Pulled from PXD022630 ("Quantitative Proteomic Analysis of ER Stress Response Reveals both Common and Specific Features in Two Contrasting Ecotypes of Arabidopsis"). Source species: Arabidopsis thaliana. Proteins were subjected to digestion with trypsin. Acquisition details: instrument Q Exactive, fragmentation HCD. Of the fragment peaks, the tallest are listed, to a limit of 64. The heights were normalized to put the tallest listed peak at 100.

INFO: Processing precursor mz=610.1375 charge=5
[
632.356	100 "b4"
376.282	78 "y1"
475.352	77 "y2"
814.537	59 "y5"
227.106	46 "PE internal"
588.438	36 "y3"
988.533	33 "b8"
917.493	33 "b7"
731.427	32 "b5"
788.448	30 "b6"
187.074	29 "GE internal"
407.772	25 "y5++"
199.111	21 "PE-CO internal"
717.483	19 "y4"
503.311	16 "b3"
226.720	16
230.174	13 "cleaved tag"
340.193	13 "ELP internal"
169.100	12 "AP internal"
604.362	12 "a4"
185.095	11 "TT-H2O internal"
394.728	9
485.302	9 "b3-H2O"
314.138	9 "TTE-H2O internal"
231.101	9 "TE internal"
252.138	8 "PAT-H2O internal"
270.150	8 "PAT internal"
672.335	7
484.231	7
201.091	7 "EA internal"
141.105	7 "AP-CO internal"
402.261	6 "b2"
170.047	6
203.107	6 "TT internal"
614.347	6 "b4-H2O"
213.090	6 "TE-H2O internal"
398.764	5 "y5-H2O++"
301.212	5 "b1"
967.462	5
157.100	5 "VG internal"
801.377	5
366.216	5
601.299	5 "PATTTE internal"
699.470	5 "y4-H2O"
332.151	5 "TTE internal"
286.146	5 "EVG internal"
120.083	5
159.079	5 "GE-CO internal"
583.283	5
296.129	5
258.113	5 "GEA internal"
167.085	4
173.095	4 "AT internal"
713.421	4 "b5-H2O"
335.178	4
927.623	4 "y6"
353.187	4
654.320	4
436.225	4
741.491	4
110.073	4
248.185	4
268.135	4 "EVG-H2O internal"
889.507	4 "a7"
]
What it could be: {"[TMT6plex]-ATTEVGEAPATTTEAETTELPEIVK[TMT6plex]": "99%"}
Modified residues: a TMT 6/10/11-plex tag on the N-terminus and a TMT 6/10/11-plex tag on K25; Molecular formula: C126[13C]8H222N28[15N]2O49; Error: +16.4 ppm